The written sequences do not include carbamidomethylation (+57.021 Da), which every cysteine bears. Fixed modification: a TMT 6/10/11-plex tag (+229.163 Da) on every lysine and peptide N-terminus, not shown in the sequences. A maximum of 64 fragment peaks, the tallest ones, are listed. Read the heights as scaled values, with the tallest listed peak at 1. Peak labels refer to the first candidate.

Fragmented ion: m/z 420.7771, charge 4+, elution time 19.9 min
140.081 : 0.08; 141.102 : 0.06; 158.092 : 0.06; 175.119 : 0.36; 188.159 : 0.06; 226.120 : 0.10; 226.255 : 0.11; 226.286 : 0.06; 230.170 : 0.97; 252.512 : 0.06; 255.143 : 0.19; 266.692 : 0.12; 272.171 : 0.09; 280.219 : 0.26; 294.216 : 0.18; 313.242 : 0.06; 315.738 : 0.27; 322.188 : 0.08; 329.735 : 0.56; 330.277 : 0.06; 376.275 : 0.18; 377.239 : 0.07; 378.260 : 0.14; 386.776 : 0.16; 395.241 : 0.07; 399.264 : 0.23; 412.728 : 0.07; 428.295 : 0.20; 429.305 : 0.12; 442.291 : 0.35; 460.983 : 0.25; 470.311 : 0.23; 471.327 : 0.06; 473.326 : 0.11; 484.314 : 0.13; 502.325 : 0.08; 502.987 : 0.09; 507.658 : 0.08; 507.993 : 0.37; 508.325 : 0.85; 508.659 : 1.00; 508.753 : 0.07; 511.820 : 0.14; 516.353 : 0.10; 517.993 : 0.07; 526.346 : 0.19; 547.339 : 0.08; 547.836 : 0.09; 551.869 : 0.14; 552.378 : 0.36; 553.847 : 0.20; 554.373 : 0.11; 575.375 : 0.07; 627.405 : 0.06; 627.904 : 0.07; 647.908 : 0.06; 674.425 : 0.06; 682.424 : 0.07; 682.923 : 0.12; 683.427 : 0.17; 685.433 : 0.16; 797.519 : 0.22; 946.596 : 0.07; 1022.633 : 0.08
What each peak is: 158.092 -> y1-NH3, 175.119 -> y1, 230.170 -> tag ion, 255.143 -> y2-NH3, 272.171 -> y2, 294.216 -> b1^2, 329.735 -> b2^2, 378.260 -> b3^2, 399.264 -> y5^2, 442.291 -> b4^2, 470.311 -> b7^3, 511.820 -> y7^2, 526.346 -> b6^2, 547.339 -> y8^2, 683.427 -> y4-NH3, 797.519 -> y5, 1022.633 -> y7
Proposed peptides:
1. KAPQPAKPR (prob. 0.99)
Molecular formula: C68[13C]12H137N18[15N]3O17
Mass error: -1.3 ppm
Intensity explained: 37%
Cleavages seen: 7 of 8
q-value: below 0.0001
Protein: Protein deacetylase HDAC6 (HDAC6, Q9UBN7)
Neutral mass: 1679.079 Da

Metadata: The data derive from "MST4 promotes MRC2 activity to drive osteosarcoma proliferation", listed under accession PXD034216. The sample originates from Homo sapiens. Conditions of this sample: strain: SaOS-2; material: osteosarcoma cells; tmt mix: MST4 overexpression and empty vector control, three replicates each. Protease used: trypsin. How were the spectra acquired? On Orbitrap Fusion, using HCD.